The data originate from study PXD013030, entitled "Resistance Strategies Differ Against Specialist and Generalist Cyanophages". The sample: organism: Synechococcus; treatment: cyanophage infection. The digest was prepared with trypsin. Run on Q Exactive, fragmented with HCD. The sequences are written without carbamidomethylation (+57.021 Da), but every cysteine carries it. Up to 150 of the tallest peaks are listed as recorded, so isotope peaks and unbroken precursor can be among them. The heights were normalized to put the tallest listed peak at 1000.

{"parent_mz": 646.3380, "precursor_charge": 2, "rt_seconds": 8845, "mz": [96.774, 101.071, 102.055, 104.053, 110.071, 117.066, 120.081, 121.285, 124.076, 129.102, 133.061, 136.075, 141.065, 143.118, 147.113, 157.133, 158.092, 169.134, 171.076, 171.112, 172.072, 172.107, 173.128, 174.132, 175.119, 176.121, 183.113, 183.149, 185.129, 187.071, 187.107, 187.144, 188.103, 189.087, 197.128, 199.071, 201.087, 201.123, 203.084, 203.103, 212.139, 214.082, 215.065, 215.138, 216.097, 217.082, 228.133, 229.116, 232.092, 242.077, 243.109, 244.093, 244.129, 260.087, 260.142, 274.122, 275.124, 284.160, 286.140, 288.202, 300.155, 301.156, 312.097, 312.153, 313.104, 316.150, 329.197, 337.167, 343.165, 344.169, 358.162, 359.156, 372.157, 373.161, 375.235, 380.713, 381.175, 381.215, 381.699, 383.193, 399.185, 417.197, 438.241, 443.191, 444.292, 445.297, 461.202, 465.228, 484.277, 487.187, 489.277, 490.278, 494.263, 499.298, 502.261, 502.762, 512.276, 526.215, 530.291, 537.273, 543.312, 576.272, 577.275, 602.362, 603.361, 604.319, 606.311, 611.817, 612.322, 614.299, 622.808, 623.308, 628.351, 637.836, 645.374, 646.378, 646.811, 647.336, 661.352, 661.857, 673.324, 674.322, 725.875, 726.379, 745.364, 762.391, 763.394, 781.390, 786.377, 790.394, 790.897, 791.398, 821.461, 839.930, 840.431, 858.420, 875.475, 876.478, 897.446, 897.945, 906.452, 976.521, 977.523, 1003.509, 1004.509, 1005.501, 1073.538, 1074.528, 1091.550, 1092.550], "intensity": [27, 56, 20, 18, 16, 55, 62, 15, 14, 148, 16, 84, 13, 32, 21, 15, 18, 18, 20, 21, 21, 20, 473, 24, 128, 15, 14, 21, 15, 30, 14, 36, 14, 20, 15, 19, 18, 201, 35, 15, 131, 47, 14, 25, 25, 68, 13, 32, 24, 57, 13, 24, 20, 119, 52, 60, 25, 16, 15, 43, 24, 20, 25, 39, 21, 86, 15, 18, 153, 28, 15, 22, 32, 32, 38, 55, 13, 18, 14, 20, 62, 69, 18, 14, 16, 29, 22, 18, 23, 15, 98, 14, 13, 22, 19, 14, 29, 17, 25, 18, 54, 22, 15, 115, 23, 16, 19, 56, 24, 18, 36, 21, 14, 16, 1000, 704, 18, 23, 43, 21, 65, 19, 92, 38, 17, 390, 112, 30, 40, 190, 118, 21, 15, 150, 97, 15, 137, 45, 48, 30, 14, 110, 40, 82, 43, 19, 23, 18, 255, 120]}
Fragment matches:
| m/z | ion |
|---|---|
| 158.092 | y1-NH3 |
| 173.128 | a2 |
| 174.132 | a2 M+1 |
| 175.119 | y1 |
| 176.121 | y1 M+1 |
| 183.113 | b2-H2O |
| 187.144 | internal TL-CO |
| 189.087 | internal DT-CO |
| 197.128 | internal TL-H2O |
| 199.071 | internal DT-H2O |
| 201.123 | b2 |
| 215.138 | internal TL |
| 217.082 | internal DT |
| 228.133 | internal IN |
| 229.116 | internal LD |
| 274.122 | internal LC |
| 275.124 | internal LC M+1 |
| 288.202 | y2 |
| 316.150 | b3 |
| 375.235 | y3 |
| 381.699 | y6++ |
| 399.185 | b4-H2O |
| 417.197 | b4 |
| 438.241 | y7++ |
| 489.277 | y4 |
| 490.278 | y4 M+1 |
| 512.276 | b5-H2O |
| 537.273 | y9-H2O++ |
| 602.362 | y5 |
| 603.361 | y5 M+1 |
| 745.364 | y6-NH3 |
| 762.391 | y6 |
| 763.394 | y6 M+1 |
| 875.475 | y7 |
| 876.478 | y7 M+1 |
| 976.521 | y8 |
| 977.523 | y8 M+1 |
| 1073.538 | y9-H2O |
| 1074.528 | y9-NH3 |
| 1091.550 | y9 |
| 1092.550 | y9 M+1 |
Peptide candidates:
* SLDTLCINSIR - firm, 99%
Mods: only the fixed ones; Theoretical neutral mass: 1290.6602 Da; Share of listed intensity explained: 36%; Backbone bonds with an ion: 9 of 10; Precursor neutral mass: 1290.661 Da; Order not shown by the fragments: S1-L2